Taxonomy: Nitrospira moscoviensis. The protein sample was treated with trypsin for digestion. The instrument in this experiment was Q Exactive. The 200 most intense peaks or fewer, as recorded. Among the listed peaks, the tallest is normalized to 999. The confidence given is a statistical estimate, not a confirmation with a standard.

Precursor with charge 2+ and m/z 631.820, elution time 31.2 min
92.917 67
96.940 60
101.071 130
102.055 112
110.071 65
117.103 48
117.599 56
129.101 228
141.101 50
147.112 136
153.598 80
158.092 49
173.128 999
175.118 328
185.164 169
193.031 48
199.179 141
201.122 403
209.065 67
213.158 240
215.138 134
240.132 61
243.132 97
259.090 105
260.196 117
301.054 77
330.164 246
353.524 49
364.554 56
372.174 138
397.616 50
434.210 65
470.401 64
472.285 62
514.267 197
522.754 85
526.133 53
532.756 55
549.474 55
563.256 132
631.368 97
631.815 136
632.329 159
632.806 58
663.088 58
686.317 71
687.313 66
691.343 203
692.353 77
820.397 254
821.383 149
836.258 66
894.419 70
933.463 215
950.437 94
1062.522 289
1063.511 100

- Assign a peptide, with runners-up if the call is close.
  SIEIEKEMQR (99%)

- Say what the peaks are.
  - imm(Q), 101.071
- imm(E), 102.055
- y1-17, 158.092
- a2, 173.128
- y1, 175.118
- b2, 201.122
- int IE-28, 215.138
- int IE, 243.132
- b3, 330.164
- int EIE, 372.174
- y3, 434.210
- y8-18^2, 522.754
- y4, 563.256
- y5, 691.343
- y6, 820.397
- y7, 933.463
- y8, 1062.522

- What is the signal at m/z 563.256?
  Ion: y4. m/z: 563.256. Corresponds to the last 4 residues (EMQR), charge 1+.